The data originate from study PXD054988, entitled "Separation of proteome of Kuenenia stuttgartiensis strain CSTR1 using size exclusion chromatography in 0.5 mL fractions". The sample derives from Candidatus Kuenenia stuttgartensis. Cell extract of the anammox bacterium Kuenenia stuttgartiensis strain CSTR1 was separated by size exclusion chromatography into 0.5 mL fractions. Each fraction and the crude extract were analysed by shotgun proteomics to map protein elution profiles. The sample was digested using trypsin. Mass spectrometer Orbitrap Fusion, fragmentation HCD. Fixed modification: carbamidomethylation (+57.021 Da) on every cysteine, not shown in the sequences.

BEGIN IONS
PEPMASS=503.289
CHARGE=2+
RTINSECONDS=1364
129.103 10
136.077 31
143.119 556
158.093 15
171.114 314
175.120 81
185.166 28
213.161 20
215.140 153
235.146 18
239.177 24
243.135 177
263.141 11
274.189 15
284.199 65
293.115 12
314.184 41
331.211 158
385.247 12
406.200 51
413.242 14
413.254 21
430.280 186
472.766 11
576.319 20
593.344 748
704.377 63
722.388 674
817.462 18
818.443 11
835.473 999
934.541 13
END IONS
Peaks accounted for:
y1	175.120
y2	274.189
y3	331.211
y4	430.280
y5	593.344
y6	722.388
y7	835.473
y8	934.541
b2	171.114
b3	284.199
b4	413.242
y1-NH3	158.093
y3-NH3	314.184
y4-NH3	413.254
y5-NH3	576.319
y6-H2O	704.377
y7-H2O	817.462
y7-NH3	818.443
a2	143.119
a4	385.247
internal VL-CO	185.166
internal VL	213.161
internal LE-CO	215.140
internal YV-CO	235.146
internal LE	243.135
internal YV	263.141
internal EY	293.115
internal LEY	406.200
Y immonium	136.077
First choice: AVLEYVGVR, probability 0.99
Chemical formula: C46H76N12O13
Theoretical neutral mass: 1004.5655 Da
Matched intensity: 99%
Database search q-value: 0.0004
Protein match: Small ribosomal subunit protein uS5 (rpsE, Q1Q159)
Protein's organism: Kuenenia stuttgartiensis